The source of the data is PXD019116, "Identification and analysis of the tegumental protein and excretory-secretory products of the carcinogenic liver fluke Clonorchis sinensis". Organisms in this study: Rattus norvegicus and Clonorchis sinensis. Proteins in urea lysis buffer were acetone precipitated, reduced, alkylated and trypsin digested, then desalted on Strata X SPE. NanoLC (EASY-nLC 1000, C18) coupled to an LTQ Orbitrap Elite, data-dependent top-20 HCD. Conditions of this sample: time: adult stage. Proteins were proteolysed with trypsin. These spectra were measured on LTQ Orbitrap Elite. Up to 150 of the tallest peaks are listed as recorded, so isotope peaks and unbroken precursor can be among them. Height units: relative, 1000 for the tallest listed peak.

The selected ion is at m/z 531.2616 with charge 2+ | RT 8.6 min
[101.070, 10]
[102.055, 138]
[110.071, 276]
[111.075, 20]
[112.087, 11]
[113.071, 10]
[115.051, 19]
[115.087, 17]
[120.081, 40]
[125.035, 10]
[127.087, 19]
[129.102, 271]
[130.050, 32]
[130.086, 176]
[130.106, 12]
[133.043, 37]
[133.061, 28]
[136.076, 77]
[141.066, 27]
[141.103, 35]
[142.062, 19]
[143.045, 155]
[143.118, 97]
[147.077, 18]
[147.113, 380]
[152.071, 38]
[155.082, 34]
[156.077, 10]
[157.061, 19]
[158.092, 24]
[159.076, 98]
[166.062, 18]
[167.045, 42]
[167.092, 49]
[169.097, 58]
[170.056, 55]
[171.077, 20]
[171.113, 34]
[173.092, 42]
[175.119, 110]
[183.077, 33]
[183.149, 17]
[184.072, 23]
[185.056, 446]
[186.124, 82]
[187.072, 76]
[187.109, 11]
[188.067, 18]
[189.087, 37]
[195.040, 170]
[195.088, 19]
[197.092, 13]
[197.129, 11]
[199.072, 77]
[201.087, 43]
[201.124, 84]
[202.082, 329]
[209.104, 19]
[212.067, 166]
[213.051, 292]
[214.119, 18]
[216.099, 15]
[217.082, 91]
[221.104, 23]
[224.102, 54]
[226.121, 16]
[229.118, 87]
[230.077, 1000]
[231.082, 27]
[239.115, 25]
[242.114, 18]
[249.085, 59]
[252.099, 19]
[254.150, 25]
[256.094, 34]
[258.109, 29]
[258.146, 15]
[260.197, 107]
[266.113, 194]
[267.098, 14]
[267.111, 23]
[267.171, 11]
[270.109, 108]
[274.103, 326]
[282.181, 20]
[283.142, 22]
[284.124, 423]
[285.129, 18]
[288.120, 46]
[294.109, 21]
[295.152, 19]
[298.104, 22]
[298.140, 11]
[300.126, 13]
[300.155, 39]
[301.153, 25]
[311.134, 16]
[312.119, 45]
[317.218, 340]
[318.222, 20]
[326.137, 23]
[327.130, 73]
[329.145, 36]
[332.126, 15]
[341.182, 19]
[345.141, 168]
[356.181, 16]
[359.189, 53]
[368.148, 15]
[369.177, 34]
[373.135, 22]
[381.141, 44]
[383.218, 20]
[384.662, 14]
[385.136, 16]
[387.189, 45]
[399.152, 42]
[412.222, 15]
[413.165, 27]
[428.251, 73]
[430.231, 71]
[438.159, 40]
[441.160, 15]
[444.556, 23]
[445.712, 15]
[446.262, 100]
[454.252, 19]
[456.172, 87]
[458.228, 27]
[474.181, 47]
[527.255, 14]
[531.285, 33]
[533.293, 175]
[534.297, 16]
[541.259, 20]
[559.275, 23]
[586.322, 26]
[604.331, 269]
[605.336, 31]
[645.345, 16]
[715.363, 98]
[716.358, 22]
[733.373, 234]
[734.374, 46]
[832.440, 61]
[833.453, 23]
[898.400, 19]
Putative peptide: DNVEASEGIK
Probability: 0.99
Elemental formula: C43H72N12O19 | Explained intensity: 60% | Cleavages seen: 8 of 9 | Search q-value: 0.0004 | Residues whose order the peaks leave open: D1-N2
Fragment matches: 102.055 immonium E, 129.102 y1-H2O, 130.086 y1-NH3, 130.106 y1-H2O isotope, 141.066 internal AS-H2O, 143.118 internal GI-CO, 147.113 y1, 159.076 internal AS, 171.113 internal GI, 173.092 internal EA-CO, 183.077 internal EA-H2O, 186.124 internal NV-CO, 187.072 internal EG, 189.087 internal SE-CO, 199.072 internal SE-H2O, 201.087 internal EA, 201.124 internal VE-CO, 202.082 a2, 212.067 b2-H2O, 213.051 b2-NH3, 214.119 internal NV, 217.082 internal SE, 229.118 internal VE, 230.077 b2, 231.082 b2 isotope, 256.094 internal SEG-H2O, 258.146 y5-H2O 2+, 260.197 y2, 270.109 internal EAS-H2O, 274.103 internal SEG, 288.120 internal EAS, 300.155 internal VEA, 301.153 a3, 311.134 b3-H2O, 312.119 b3-NH3, 317.218 y3, 318.222 y3 isotope, 329.145 b3, 345.141 internal ASEG, 387.189 internal VEAS, 428.251 y4-H2O, 441.160 b4-NH3, 446.262 y4, 533.293 y5, 534.297 y5 isotope, 586.322 y6-H2O, 604.331 y6, 605.336 y6 isotope, 715.363 y7-H2O, 733.373 y7, 734.374 y7 isotope, 832.440 y8